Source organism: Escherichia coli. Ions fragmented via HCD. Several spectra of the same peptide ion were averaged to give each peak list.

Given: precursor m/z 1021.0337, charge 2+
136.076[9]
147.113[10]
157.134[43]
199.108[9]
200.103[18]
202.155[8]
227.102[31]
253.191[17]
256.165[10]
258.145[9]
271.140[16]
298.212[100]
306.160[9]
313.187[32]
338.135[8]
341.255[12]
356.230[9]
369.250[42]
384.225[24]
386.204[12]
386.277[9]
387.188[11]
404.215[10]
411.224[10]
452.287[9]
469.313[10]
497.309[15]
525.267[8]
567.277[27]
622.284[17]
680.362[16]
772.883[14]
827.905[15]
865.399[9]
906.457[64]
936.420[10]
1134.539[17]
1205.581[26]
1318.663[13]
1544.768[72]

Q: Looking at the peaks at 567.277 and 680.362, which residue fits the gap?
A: Gap: 113.085 | Match: leucine or isoleucine (L/I) | Residue mass: 113.084

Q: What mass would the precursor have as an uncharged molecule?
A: Computed: 2040.053 Da. Method: (m/z − 1.00728) × 2.

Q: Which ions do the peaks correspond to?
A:
147.113  y1
404.215  y3
567.277  y4
680.362  y5
906.457  y7
1134.539  y9
1205.581  y10
1318.663  y11
1544.768  y13
772.883  y13++
298.212  b3
369.250  b4
497.309  b5
258.145  y2-H2O
386.204  y3-H2O
387.188  y3-NH3
827.905  y14-H2O++
157.134  a2
341.255  a4
469.313  a5
199.108  internal-PE-CO
200.103  internal-AQ
227.102  internal-PE
313.187  internal-LAQ
411.224  internal-PEIA
525.267  internal-PEIAN
136.076  imm. Y

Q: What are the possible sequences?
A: ALLAQPEIANNPELYQEK, 0.99